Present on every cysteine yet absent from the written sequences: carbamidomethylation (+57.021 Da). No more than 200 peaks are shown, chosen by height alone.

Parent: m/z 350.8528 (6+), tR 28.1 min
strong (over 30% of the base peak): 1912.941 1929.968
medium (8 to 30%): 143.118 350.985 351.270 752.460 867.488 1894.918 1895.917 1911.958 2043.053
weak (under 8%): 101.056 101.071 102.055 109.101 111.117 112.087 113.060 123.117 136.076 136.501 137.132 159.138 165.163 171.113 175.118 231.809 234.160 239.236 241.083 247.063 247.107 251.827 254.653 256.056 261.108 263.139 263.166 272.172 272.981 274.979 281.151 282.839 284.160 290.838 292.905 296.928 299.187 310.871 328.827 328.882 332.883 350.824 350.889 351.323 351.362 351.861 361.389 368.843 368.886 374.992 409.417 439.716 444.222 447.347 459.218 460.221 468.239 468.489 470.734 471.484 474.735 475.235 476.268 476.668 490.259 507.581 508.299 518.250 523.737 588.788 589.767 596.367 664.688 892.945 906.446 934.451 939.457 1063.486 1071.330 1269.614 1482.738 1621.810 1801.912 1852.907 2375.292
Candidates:
#1 GLQYRGRGSEEDRAPRPR | confident, 99%
PTMs: none; Intensity explained: 64%; Cleavages seen: 11 of 17; Protein match: Secretogranin-1 (Chgb, P16014); Position in protein: 357-374; Species: Mus musculus; Observed mass: 2099.073 Da; Stretches of unproven order: Y4-R5, G6-R7, G8-E11, P15-R16
Peak labels: 101.071 immonium Q, 102.055 immonium E, 112.087 immonium R-NH3, 136.076 immonium Y, 143.118 a2, 171.113 b2, 175.118 y1, 254.653 y4-NH3^2, 263.166 y4^2, 272.172 y2, 444.222 b4-H2O, 490.259 y8-NH3^2, 508.299 y4-NH3, 596.367 y5, 752.460 y6, 867.488 y7, 892.945 y15-NH3^2, 906.446 b16-NH3^2, 1269.614 y11, 1482.738 y13, 1621.810 y14-NH3, 1801.912 y15, 1911.958 y16-H2O, 1912.941 y16-NH3, 1929.968 y16, 2043.053 y17

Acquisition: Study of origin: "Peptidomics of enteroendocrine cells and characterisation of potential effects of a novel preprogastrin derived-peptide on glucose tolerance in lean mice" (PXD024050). The biological material was derived from Mus musculus. Digestion enzyme: none used. Instrument for these spectra: Q Exactive.